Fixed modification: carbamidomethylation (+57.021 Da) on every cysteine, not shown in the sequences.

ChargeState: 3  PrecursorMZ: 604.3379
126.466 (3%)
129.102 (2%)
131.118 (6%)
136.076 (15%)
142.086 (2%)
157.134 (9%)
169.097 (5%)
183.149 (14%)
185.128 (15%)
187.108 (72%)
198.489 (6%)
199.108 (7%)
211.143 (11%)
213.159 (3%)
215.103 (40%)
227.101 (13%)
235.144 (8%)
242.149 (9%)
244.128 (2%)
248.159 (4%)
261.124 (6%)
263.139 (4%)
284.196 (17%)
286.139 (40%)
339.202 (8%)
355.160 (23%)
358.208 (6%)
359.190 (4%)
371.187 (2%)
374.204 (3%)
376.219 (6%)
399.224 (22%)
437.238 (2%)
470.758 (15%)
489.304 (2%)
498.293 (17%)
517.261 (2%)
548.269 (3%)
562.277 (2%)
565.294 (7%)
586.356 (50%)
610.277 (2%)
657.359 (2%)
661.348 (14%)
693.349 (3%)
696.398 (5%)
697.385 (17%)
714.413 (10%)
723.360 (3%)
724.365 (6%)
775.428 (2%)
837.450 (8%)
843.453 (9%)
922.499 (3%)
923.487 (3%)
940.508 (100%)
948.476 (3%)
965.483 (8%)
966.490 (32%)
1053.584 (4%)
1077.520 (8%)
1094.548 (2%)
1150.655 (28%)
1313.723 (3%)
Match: DVAIVYPLPEQPIQTK
Assignment confidence: 99%
Molecular formula: C84H135N19O25
Monoisotopic mass: 1809.9877 Da
Intensity explained: 85%
Residues the ladder does not order: D1-V2, T15-K16
Peak annotations:
129.102,y1-H2O+
136.076,Imm-Y
157.134,int AI-CO
183.149,int PL-CO
185.128,int AI
187.108,a2+
199.108,int PE-CO
211.143,int PL
213.159,int IV
215.103,b2+
227.101,int PE
235.144,int VY-CO
242.149,int IQ
248.159,y2+
261.124,int YP
263.139,int VY
284.196,int VAI
286.139,b3+
339.202,int QPI
355.160,int PEQ
358.208,y3-H2O+
359.190,y3-NH3+
374.204,int YPL
376.219,y3+
399.224,b4+
437.238,int PLPE
470.758,y8++
489.304,y4+
498.293,b5+
565.294,int PLPEQ
586.356,y5+
657.359,y11++
661.348,b6+
696.398,y6-H2O+
697.385,y6-NH3+
714.413,y6+
843.453,y7+
922.499,y8-H2O+
923.487,y8-NH3+
940.508,y8+
1053.584,y9+
1150.655,y10+
1313.723,y11+

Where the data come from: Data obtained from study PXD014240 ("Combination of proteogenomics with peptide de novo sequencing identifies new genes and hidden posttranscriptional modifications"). The origin of the sample is Sordaria macrospora. Sample conditions: strain: R19027 (wild type); genotype: wild type; genome: PRJNA391581; material: mycelium; time: 7 days; medium: BMM liquid medium; method: trypsin digestion, pH 8. Proteolysis was carried out with trypsin.